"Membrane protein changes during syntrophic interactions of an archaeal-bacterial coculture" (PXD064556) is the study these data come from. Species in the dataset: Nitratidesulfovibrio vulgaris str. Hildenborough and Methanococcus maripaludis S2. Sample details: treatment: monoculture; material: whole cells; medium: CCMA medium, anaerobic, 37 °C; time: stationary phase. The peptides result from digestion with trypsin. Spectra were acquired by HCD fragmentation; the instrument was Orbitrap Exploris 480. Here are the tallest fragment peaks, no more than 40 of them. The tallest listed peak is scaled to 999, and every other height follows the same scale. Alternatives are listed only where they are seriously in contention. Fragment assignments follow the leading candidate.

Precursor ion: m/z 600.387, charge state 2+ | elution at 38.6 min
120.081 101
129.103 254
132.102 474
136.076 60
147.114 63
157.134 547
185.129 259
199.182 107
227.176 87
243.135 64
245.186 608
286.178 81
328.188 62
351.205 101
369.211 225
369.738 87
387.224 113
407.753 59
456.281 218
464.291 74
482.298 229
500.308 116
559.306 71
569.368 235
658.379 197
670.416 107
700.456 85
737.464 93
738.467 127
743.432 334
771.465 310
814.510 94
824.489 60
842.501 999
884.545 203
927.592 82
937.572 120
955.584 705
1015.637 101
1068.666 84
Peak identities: 132.10 -> y1 +I, 245.19 -> y2 +L, 700.46 -> y6, 1015.64 -> y9 +TTI, 185.13 -> b2 +AI, 286.18 -> b3 +T, 387.22 -> b4 +T, 500.31 -> b5 +I, 743.43 -> b7 +KD, 842.50 -> b8 +V, 955.58 -> b9 +I, 1068.67 -> b10 +L, 227.18 -> y2-H2O, 369.21 -> b4-H2O, 482.30 -> b5-H2O, 824.49 -> b8-H2O, 937.57 -> b9-H2O, 157.13 -> a2, 814.51 -> a8, 927.59 -> a9, 328.19 -> int(DVI), 456.28 -> int(IKDV)
Best hit: AITTIKDVILI
Assignment confidence: 0.99
Formula: C56H102N12O16; Protein: Aspartokinase (lysC, Q6LYH4); Position in protein: 311-321; Protein's organism: Methanococcus maripaludis; Residues whose order the peaks leave open: A1-I2, K6-D7